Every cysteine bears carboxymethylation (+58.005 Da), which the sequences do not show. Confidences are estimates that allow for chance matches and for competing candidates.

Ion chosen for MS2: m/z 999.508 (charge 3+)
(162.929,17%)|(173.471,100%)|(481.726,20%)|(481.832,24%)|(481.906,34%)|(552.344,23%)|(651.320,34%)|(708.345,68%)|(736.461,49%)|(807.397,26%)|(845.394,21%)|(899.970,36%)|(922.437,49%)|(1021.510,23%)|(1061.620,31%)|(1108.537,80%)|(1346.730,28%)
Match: LPILDIAPLDIGDADQEVSVDVGPVCFK (prob. 0.90)
Modifications: only the fixed ones | Elemental formula: C134H214N30O45S | Calculated mass: 2995.5100 Da | Source protein: Collagen type I alpha 2 chain (COL1A2, A0A8W4FM91) | Residues: 1340-1367 | Taxon: Sus scrofa | Measured neutral mass: 2995.502 Da | Order taken from the database: L1-D5, I6-A7, P8-D10, I11-D13, A14-V18, P24-K28
Explained peaks:
  552.344 b5
  651.320 y5
  708.345 y6
  736.461 b7
  807.397 y7
  922.437 y8
  1021.510 y9
  1061.620 b10
  1108.537 y10
  1346.730 b13

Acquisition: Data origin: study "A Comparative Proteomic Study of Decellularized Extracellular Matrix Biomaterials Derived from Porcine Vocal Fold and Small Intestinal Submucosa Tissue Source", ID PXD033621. Organism(s): Sus scrofa. The sample: material: vocal fold; treatment: decellularized. Digestion enzyme: trypsin. Instrument | Orbitrap Fusion.